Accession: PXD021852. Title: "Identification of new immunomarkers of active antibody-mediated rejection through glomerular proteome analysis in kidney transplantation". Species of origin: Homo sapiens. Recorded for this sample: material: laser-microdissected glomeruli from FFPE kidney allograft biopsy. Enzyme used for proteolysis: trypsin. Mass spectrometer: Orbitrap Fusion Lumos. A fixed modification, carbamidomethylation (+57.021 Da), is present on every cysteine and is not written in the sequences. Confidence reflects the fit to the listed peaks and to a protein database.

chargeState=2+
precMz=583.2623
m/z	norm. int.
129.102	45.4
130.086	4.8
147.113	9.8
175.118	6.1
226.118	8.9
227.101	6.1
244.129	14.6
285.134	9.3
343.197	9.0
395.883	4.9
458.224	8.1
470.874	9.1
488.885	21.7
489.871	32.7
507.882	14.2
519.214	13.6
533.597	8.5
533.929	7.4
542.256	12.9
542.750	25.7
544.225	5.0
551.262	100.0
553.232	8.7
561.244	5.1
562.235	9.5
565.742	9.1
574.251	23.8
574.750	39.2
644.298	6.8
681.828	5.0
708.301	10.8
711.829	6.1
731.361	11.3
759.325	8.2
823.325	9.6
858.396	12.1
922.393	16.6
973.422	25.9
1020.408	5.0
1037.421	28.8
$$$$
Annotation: none
ID: unknown
Precursor neutral mass: 1164.510 Da